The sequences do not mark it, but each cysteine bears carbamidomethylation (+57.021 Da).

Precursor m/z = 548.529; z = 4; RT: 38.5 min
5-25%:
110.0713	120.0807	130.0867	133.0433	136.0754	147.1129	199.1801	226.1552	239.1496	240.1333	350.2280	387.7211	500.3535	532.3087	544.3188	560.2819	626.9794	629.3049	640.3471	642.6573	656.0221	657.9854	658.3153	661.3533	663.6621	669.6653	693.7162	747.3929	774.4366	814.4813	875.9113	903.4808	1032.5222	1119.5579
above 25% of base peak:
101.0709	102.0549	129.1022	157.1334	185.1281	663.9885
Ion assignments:
m/z 147.11: y1 +K
m/z 532.31: y4 +EKQ
m/z 661.35: y5 +E
m/z 774.44: y6 +L
m/z 387.72: y6++
m/z 903.48: y7 +E
m/z 1032.52: y8 +E
m/z 1119.56: y9 +S
m/z 560.28: y9++
m/z 875.91: y14++
m/z 626.98: y15+++ +K
m/z 669.67: y16+++ +Q
m/z 185.13: b2 +AL
m/z 129.10: y1-H2O
m/z 130.09: y1-NH3
m/z 157.13: a2
m/z 101.07: imm(Q)
m/z 102.05: imm(E)
Leading candidate: ALQKIM[Oxidation]ENQSEELEEKQK (secure)
Calculated monoisotopic mass: 2190.0838 Da
Matched intensity: 57%
Cleavages seen: 10 of 17
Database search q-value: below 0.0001
Precursor neutral mass: 2190.087 Da

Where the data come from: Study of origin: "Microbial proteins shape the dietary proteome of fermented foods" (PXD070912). For digestion, trypsin was used. The measurements used Orbitrap Exploris 480 as the mass spectrometer and HCD for fragmentation.